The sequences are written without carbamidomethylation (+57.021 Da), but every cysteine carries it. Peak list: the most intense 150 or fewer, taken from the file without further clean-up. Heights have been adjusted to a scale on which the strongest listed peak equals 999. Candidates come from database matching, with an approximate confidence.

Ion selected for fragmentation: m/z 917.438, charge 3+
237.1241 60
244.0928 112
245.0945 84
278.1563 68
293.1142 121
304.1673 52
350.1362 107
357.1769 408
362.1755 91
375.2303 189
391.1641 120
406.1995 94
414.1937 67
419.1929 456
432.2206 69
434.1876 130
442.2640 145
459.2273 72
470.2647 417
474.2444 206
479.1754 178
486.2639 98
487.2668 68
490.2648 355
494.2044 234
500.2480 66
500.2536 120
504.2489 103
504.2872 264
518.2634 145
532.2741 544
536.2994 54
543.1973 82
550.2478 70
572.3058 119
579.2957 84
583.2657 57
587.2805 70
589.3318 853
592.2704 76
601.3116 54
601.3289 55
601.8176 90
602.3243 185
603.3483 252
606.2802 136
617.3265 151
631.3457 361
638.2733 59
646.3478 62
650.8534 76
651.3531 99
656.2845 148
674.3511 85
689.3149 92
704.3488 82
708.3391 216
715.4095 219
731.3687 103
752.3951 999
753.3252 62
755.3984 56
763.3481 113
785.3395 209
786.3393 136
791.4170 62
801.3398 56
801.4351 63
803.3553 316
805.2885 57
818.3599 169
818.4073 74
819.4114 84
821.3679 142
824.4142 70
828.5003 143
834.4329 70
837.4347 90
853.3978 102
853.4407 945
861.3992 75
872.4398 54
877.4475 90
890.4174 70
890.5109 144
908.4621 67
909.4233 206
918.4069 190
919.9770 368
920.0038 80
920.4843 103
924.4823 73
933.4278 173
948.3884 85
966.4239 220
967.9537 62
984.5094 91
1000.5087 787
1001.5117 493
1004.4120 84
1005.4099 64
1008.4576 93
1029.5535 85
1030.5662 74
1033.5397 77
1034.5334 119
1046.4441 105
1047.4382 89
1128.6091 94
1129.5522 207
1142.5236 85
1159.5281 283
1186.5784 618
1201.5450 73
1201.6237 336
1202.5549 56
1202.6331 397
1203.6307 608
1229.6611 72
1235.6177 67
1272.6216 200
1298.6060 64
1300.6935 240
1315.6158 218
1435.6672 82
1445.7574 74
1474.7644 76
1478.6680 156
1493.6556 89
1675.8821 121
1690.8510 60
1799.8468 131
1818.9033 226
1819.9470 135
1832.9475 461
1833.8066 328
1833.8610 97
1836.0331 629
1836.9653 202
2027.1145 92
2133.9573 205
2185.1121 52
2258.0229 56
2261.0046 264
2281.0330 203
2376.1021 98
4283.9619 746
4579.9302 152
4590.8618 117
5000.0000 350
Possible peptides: {"GGEIIFGGSDPELYEGEFTYVDVTR": "almost certain, 99%"}
Modified residues: none | Molecular formula: C124H180N28O43 | Calculated monoisotopic mass: 2749.2759 Da | Intensity explained: 38% | Backbone bonds with an ion: 19 of 24 | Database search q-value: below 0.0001 | Residues whose order the peaks leave open: G1-E3, P11-E12, V23-R25
Annotation: [(752.3951, "y6"), (853.4407, "y7"), (589.3318, "y5"), (1000.5087, "y8"), (1186.5784, "y10"), (1001.5117, "y8 iso1"), (470.2647, "b5"), (357.1769, "b4"), (490.2648, "y4"), (1159.5281, "b12"), (2261.0046, "b21"), (1315.6158, "y11"), (1129.5522, "y9"), (909.4233, "y15^2"), (2133.9573, "y19"), (2281.0330, "y20"), (1272.6216, "b13"), (375.2303, "y3"), (479.1754, "int YEGE"), (933.4278, "b10"), (1478.6680, "y12"), (617.3265, "b6"), (442.2640, "a5"), (1799.8468, "y15-H2O"), (572.3058, "y5-NH3"), (244.0928, "b3"), (350.1362, "int YEG"), (731.3687, "b8"), (2376.1021, "b22"), (406.1995, "int ELY"), (689.3149, "int PELYEG"), (674.3511, "b7"), (1435.6672, "b14"), (818.4073, "b9"), (1298.6060, "y11-NH3"), (237.1241, "y4-NH3^2")]

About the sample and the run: The sample comes from Adineta vaga. The sample: material: whole animal soluble protein extract. The sample was digested using trypsin. Acquisition was done on timsTOF Pro.